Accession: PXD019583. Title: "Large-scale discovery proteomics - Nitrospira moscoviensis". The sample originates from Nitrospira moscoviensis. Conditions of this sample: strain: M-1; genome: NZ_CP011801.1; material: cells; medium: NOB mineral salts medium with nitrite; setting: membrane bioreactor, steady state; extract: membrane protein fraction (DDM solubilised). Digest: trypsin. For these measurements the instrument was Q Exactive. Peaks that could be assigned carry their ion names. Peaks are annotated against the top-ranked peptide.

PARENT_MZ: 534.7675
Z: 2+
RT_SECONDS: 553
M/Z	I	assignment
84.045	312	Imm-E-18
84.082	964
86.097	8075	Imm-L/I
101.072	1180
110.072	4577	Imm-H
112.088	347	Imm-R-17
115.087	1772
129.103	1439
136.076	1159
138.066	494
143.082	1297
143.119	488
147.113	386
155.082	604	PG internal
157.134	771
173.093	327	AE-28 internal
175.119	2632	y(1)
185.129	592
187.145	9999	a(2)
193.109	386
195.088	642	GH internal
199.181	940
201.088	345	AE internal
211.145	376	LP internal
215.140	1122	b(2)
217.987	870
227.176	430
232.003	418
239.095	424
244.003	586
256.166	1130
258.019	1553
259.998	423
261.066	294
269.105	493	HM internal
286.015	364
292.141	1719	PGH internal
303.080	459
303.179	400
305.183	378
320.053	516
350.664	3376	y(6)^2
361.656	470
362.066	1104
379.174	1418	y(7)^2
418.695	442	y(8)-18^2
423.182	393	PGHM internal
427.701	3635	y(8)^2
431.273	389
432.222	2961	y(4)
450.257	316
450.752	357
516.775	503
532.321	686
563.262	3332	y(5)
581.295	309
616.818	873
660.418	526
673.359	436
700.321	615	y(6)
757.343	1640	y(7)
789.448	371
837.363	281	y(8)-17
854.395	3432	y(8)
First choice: TLPGHMGAER [0.99]
Modified residues: none
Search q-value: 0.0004
Source protein: Large ribosomal subunit protein uL3 (rplC, A0A0K2G9U3)
Organism: Nitrospira moscoviensis
Neutral mass: 1067.520 Da
Looks chimeric with: AALLAEDQEKTKQR (3+), giving 143.082 (b(2)) | 256.166 (b(3)) | 303.179 (y(2)) | 431.273 (y(3)) | 532.321 (y(4)) | 660.418 (y(5))